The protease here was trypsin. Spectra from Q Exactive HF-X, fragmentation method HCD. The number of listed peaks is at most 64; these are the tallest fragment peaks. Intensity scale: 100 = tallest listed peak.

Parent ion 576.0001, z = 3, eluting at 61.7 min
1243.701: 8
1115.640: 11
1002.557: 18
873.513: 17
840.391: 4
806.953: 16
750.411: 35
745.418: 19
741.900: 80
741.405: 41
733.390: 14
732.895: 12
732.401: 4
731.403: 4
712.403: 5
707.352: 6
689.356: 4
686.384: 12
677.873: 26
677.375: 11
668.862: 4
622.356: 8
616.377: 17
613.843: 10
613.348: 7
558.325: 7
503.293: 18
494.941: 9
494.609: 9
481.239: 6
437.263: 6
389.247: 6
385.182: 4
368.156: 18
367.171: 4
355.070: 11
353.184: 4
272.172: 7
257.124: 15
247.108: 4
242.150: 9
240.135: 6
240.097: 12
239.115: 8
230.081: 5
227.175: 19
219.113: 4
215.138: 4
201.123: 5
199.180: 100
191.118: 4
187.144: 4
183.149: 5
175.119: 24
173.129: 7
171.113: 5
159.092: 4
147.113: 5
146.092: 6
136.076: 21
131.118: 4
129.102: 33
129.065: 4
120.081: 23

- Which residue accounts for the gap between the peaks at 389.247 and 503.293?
  The observed gap, 114.046, agrees with the residue mass of asparagine (N), 114.043.

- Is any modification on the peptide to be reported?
  Nope.

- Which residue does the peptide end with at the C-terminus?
  Arginine, written R.

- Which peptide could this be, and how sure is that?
  * LIQQQLEKELNTLR	0.99

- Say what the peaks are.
  175.119 -> y1; 187.144 -> int(TL-CO); 199.180 -> a2; 215.138 -> int(TL); 227.175 -> b2; 242.150 -> int(IQ); 257.124 -> int(QQ); 385.182 -> int(QQQ); 389.247 -> y3; 437.263 -> y7++; 503.293 -> y4; 558.325 -> y9++; 613.348 -> y10-H2O++; 613.843 -> y10-NH3++; 616.377 -> y5; 622.356 -> y10++; 677.375 -> y11-H2O++; 677.873 -> y11-NH3++; 686.384 -> y11++; 741.405 -> y12-H2O++; 741.900 -> y12-NH3++; 745.418 -> y6; 750.411 -> y12++; 806.953 -> y13++; 873.513 -> y7; 1002.557 -> y8; 1115.640 -> y9; 1243.701 -> y10

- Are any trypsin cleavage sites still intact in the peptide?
  n = 1; after K8.